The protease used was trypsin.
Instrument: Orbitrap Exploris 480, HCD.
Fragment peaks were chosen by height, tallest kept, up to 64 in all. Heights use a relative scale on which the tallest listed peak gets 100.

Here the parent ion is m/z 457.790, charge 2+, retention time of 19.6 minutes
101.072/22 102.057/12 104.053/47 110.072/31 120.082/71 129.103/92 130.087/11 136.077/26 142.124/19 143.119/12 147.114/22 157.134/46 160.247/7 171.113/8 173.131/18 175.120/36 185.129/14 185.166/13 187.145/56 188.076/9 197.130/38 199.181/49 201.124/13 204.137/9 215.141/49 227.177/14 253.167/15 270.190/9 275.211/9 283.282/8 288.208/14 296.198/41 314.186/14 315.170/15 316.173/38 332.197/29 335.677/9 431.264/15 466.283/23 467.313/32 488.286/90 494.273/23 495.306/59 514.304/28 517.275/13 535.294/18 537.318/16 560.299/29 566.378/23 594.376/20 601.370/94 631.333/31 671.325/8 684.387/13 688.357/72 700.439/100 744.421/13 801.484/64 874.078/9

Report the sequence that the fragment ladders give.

The neutral mass of the precursor (m/z 457.790, 2+) is 913.565 Da.

y series, C-terminal residue first, counted from water plus a proton (19.018):
y1 147.114: +128.096 = K
y2 204.137: +57.023 = G
y3 332.197: +128.060 = Q
y4 431.264: +99.067 = V
y5 488.286: +57.022 = G
y6 601.370: +113.084 = L/I
y7 700.439: +99.069 = V
y8 801.484: +101.045 = T
Subtract the last y ion from the whole peptide (MH+): 113.09 = L/I

The matched peptide is ITVLGVQGK, calculated mass 913.560 Da. Caveat: nothing in these steps tells L from I.

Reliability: 0.99
What each peak is:
m/z 101.072: Q immonium
m/z 129.103: y(1)-H2O
m/z 130.087: y(1)-NH3
m/z 147.114: y(1)
m/z 187.145: a(2)
m/z 197.130: b(2)-H2O
m/z 204.137: y(2)
m/z 215.141: b(2)
m/z 296.198: b(3)-H2O
m/z 314.186: y(3)-H2O
m/z 315.170: y(3)-NH3
m/z 332.197: y(3)
m/z 431.264: y(4)
m/z 488.286: y(5)
m/z 601.370: y(6)
m/z 700.439: y(7)
m/z 801.484: y(8)